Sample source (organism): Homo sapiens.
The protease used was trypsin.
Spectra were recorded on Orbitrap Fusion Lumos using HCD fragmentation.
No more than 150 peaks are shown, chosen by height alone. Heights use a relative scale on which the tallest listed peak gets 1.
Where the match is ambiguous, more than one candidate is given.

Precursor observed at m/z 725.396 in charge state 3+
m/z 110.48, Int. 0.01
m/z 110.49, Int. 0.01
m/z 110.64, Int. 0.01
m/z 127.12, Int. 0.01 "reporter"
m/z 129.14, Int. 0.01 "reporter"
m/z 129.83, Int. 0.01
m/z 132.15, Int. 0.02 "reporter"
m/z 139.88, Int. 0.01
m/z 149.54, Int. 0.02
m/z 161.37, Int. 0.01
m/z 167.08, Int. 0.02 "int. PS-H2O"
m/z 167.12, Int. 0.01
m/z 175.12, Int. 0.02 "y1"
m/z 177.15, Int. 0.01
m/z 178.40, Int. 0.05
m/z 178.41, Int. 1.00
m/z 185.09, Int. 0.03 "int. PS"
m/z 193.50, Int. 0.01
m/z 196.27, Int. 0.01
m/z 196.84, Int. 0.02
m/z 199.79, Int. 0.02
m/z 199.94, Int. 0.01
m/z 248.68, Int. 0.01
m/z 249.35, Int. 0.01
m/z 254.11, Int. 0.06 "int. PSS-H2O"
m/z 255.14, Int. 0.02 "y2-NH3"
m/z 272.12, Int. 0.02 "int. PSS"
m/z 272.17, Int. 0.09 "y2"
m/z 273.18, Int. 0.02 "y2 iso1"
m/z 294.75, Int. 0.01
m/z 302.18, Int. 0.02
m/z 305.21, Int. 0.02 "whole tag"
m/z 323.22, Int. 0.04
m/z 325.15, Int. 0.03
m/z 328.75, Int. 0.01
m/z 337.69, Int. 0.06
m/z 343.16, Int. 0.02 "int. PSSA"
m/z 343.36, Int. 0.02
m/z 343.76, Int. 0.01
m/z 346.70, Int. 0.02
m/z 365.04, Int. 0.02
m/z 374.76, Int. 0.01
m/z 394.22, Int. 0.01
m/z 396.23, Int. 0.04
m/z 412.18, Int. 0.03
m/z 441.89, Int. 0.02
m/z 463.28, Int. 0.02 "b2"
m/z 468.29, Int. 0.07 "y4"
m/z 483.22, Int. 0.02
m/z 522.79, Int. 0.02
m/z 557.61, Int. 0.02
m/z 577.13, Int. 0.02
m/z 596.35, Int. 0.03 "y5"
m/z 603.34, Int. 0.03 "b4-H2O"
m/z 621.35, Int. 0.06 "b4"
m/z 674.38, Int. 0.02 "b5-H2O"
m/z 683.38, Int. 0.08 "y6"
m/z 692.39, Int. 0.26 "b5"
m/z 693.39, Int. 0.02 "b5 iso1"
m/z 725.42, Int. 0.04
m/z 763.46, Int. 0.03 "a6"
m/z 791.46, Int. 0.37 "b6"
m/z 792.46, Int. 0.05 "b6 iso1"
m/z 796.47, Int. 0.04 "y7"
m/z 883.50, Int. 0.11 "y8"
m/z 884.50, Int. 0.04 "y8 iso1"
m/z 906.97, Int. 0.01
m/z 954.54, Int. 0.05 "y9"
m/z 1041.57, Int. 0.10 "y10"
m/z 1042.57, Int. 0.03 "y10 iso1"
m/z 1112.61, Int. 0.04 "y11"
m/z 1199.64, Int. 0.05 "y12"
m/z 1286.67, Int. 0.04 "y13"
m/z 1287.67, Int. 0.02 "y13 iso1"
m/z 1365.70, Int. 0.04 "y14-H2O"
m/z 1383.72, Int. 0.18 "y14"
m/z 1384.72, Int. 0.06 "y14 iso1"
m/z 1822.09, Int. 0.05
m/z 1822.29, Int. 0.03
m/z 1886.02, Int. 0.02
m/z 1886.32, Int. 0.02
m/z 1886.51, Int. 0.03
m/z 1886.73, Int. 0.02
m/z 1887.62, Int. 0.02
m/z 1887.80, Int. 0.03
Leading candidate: (tmtpro)-SAGTAVPSSASASLSQPVPR (confident, 99%)
Molecular formula: C86[13C]7H157N25[15N]2O32; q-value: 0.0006; Protein match: Lysine-specific demethylase RSBN1L (RSBN1L, Q6PCB5); Protein positions: 107-126; Organism: Homo sapiens; Cleavage: one end was not made by the enzyme; Order taken from the database: S1-A2, G3-T4, P17-V18